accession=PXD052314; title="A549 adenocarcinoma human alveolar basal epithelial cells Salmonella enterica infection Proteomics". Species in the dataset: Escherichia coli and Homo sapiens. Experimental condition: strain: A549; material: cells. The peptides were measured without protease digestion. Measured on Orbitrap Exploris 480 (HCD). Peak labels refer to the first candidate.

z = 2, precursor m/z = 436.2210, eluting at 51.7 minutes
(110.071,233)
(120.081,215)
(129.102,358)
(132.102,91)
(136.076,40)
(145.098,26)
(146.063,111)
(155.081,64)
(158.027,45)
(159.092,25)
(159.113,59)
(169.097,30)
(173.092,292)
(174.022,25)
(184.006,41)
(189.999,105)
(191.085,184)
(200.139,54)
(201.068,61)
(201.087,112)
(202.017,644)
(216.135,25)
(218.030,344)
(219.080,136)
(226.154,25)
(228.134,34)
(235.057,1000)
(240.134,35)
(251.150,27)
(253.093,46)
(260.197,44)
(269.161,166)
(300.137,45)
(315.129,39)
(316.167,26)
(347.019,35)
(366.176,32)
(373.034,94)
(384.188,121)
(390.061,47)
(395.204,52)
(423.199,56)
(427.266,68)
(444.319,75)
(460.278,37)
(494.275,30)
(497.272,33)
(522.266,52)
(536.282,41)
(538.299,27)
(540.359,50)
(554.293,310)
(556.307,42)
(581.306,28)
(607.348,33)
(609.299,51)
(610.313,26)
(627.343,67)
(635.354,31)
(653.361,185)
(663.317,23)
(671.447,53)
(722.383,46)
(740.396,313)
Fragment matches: 110.071 H immonium, 132.102 y1, 191.085 a2, 201.068 b2-H2O, 219.080 b2, 240.134 y4-H2O++, 251.150 y2-H2O, 269.161 y2, 300.137 b3-H2O, 366.176 y3-H2O, 384.188 y3, 423.199 internal GIDH, 497.272 y4, 536.282 y5-H2O, 554.293 y5, 635.354 y6-H2O, 653.361 y6, 722.383 y7-H2O, 740.396 y7
Best match: MSVGIDHL - 0.99
Modifications: none | Chemical formula: C37H62N10O12S | Theoretical neutral mass: 870.4269 Da | Mass error: +0.6 ppm | Matched intensity: 31% | Cleavages seen: 7 of 7 | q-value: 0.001 | Protein's organism: Homo sapiens | Precursor neutral mass: 870.427 Da